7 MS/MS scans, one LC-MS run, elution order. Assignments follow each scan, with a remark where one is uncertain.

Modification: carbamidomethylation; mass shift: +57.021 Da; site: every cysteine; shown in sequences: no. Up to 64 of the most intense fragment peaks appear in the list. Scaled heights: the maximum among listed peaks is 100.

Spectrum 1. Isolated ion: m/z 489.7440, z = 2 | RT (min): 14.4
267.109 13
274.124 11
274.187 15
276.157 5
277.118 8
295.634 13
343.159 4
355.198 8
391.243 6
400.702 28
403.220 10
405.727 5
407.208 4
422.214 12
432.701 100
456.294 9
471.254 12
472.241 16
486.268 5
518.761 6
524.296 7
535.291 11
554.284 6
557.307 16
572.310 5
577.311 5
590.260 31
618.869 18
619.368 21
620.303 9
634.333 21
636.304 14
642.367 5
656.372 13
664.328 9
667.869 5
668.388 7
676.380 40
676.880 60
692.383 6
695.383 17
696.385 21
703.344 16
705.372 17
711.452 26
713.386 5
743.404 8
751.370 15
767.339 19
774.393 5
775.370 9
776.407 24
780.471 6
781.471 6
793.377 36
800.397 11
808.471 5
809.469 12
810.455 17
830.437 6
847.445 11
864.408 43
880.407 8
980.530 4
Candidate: MAAAGGITMR
Match confidence: 0.90
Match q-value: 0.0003; Order not fixed by the main ion series: G6-I7, T8-R10
Identified fragments: 407.208 y3 | 577.311 y5 | 634.333 y6 | 705.372 y7 | 776.407 y8 | 847.445 y9 | 274.124 b3 | 554.284 b7-H2O

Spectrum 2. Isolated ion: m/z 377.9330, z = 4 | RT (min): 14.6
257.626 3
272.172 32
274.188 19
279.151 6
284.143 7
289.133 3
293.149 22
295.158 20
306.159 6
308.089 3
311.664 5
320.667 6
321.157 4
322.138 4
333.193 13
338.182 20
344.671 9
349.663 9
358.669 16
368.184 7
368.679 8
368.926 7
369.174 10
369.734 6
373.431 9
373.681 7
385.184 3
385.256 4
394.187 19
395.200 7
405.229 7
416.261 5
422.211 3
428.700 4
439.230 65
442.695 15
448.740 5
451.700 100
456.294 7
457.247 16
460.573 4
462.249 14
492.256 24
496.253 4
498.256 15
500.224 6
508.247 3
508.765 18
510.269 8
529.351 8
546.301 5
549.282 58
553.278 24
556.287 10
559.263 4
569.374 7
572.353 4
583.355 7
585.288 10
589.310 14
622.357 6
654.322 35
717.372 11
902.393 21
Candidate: FRGHSMADPATYR
Match confidence: 0.99
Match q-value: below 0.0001; Order not fixed by the main ion series: F1-H4, Y12-R13
Identified fragments: 338.182 y2 | 439.230 y3 | 510.269 y4 | 498.256 b4 | 585.288 b5 | 293.149 b5 2+ | 358.669 b6 2+ | 394.187 b7 2+ | 902.393 b8 | 451.700 b8 2+ | 500.224 b9 2+ | 321.157 y2-NH3 | 492.256 y4-H2O | 589.310 y5-H2O | 295.158 y5-H2O 2+ | 284.143 b5-H2O 2+ | 349.663 b6-H2O 2+ | 385.184 b7-H2O 2+ | 442.695 b8-H2O 2+ | 373.431 precursor-H2O 4+ | 373.681 precursor-H2O 4+ isotope

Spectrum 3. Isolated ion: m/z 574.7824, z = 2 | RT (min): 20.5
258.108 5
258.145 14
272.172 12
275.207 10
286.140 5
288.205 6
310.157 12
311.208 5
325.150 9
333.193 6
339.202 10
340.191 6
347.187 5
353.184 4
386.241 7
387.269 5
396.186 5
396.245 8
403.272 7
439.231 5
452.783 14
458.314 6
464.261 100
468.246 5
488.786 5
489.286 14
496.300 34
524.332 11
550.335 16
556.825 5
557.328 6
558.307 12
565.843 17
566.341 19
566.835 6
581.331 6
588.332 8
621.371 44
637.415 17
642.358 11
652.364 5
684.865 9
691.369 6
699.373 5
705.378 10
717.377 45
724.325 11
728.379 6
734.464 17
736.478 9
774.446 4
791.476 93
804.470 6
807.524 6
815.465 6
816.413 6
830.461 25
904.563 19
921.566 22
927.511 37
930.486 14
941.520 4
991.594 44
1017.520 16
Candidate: MSDDELAVIR
Match confidence: 0.90
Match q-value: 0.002; Order not fixed by the main ion series: D4-L6, I9-R10
Identified fragments: 288.205 y2 | 387.269 y3 | 458.314 y4 | 815.465 y7 | 930.486 y8 | 1017.520 y9
Probable second peptide in the scan: GVSLGIAFQKK/2 at m/z 574.34, with 275.207 y2 | 550.335 y4 | 621.371 y5 | 791.476 y7 | 904.563 y8 | 991.594 y9

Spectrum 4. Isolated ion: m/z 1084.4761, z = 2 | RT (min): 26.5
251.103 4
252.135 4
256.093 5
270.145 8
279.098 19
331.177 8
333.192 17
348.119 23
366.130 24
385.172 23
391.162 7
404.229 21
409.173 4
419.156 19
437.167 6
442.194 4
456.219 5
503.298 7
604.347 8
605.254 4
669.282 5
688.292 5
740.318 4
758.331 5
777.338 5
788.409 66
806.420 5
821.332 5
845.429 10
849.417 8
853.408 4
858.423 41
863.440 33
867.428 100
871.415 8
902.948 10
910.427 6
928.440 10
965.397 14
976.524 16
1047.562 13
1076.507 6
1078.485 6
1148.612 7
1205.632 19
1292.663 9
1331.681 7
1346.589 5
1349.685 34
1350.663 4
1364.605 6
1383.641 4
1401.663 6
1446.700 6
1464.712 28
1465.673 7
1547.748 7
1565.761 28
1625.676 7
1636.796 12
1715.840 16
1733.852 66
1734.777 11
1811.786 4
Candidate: DAGISVCCGGIIGMGESVDDR
Match confidence: 0.90
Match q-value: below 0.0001; Order not fixed by the main ion series: D1-I4, S5-V6, C7-I11, G13-M14, G15-R21
Identified fragments: 777.338 y7 | 965.397 y9 | 1078.485 y10 | 1625.676 y15 | 1811.786 y17

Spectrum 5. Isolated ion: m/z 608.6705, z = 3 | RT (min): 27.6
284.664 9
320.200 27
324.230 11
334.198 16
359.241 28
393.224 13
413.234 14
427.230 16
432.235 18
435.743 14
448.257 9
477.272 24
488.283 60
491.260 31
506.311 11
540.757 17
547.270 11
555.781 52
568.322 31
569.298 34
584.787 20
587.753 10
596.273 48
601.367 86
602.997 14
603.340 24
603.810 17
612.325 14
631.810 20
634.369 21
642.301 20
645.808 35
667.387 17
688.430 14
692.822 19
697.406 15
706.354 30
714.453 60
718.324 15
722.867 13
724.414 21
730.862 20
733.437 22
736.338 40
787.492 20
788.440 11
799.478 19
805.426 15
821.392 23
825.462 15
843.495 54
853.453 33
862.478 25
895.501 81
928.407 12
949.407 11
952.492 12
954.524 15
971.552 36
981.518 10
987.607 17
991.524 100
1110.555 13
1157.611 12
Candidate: RKPADVGEQELLEALR
Match confidence: 0.99
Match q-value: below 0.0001; Order not fixed by the main ion series: R1-D5, A14-R16
Identified fragments: 359.241 y3 | 488.283 y4 | 601.367 y5 | 714.453 y6 | 843.495 y7 | 971.552 y8 | 1157.611 y10 | 568.322 b5 | 284.664 b5 2+ | 667.387 b6 | 334.198 b6 2+ | 724.414 b7 | 853.453 b8 | 427.230 b8 2+ | 981.518 b9 | 491.260 b9 2+ | 1110.555 b10 | 555.781 b10 2+ | 612.325 b11 2+ | 954.524 y8-NH3 | 477.272 y8-H2O 2+ | 547.270 b10-NH3 2+ | 603.810 b11-NH3 2+ | 825.462 a8 | 602.997 precursor-NH3 3+
Probable second peptide in the scan: LIEEVQLAFR/2 at m/z 609.35, with 393.224 y3 | 506.311 y4 | 634.369 y5 | 733.437 y6 | 862.478 y7 | 991.524 y8

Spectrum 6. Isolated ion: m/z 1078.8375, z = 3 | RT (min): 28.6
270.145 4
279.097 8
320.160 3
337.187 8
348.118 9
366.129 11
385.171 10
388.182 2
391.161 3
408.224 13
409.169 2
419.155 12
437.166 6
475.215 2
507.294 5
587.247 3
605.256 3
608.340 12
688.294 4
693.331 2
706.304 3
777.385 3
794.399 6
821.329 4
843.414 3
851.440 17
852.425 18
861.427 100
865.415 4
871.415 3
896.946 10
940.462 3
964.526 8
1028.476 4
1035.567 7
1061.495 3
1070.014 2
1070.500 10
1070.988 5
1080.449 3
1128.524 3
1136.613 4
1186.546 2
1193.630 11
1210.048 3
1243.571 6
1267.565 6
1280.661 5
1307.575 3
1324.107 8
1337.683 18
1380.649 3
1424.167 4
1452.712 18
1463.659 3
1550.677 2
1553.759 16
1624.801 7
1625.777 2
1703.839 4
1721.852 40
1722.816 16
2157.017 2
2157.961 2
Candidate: STAQSLLDYVPHGATTEGYGGTYATQENFR
Match confidence: 0.90
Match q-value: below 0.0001; Order not fixed by the main ion series: S1-Q4, V10-E17, G18-Y19, G21-T22, A24-T25, Q26-R30
Identified fragments: 693.331 y5 | 865.415 y7 | 1028.476 y8 | 1186.546 y10 | 1243.571 y11 | 1463.659 y13 | 1128.524 y21 2+ | 1210.048 y22 2+ | 1267.565 y23 2+ | 1324.107 y24 2+ | 1380.649 y25 2+ | 1424.167 y26 2+ | 388.182 b4 | 475.215 b5 | 1624.801 b16-H2O | 1625.777 b16-NH3
Probable second peptide in the scan: YDSAPATDGSGTALGWTVAWK/2 at m/z 1077.51, with 279.097 b2 | 366.129 b3 | 437.166 b4 | 605.256 b6 | 706.304 b7 | 821.329 b8 | 1307.575 b14 | 1550.677 b16

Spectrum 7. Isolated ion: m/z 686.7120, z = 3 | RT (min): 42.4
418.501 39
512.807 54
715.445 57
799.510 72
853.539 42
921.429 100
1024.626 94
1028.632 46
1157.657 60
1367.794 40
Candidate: LHEPSVEELPQLLDALVR
Match confidence: 0.60
Could also be: another sequence or form, 0.40
Identified fragments: 799.510 y7 | 1024.626 y9 | 512.807 y9 2+ | 921.429 b8

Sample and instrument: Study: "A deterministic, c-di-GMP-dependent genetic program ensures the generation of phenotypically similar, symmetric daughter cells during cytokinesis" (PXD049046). Taxon: Myxococcus xanthus. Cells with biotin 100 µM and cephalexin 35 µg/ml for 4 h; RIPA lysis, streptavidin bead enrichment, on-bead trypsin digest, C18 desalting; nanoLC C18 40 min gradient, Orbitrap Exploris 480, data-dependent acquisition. Sample details: material: cells; treatment: biotin 100 µM and cephalexin 35 µg/ml; time: 4 h; medium: 1% CTT liquid medium; extract: streptavidin enrichment of biotinylated proteins, on-bead tryptic digest. Proteolysis was carried out with trypsin. The instrument was Orbitrap Exploris 480, and the fragmentation method was HCD.